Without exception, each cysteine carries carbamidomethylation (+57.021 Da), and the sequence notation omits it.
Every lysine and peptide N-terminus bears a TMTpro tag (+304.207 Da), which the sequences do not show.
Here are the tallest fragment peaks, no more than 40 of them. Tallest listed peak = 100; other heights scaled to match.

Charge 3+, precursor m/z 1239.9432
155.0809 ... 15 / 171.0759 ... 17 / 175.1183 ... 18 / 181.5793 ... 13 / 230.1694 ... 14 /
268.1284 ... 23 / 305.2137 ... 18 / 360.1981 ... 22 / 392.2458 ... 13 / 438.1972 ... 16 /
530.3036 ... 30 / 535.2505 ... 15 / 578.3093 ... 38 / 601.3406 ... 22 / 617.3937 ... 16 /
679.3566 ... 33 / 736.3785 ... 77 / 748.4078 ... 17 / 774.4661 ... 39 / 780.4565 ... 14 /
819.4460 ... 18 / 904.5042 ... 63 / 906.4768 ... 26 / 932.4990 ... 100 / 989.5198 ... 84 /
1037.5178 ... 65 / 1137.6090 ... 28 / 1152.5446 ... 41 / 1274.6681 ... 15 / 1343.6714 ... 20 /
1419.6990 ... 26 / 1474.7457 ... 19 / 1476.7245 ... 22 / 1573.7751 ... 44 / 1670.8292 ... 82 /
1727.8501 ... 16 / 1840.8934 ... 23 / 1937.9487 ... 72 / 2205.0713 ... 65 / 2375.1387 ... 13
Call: SGETGPVGPP[Oxidation]GSP[Oxidation]GPP[Oxidation]GPP[Oxidation]GPPGPGIDMSAFAGLGQR 55%; or another sequence or form 45%
Assigned peaks:
ion	m/z
internal GP	155.0809
internal P[Oxidation]G	171.0759
y1	175.1183
internal GPP[Oxidation]	268.1284
tag ion	305.2137
y3	360.1981
b1	392.2458
internal P[Oxidation]GPP[Oxidation]G	438.1972
y5	530.3036
internal P[Oxidation]GPP[Oxidation]GP	535.2505
b3	578.3093
y6	601.3406
b4	679.3566
b5	736.3785
y7	748.4078
y8	819.4460
a7	904.5042
y9	906.4768
b7	932.4990
b8	989.5198
y10	1037.5178
y11	1152.5446
b12	1343.6714
y14	1419.6990
y15	1476.7245
y16	1573.7751
y17	1670.8292
y18	1727.8501
y19	1840.8934
y20	1937.9487
y23	2205.0713
y25	2375.1387

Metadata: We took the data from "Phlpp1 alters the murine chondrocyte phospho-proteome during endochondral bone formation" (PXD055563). Species of origin: Mus musculus. Experimental condition: material: chondrocytes; extract: total protein (unenriched); fraction: 02. The proteins underwent trypsin digestion. Instrument for these spectra: Orbitrap Fusion Lumos.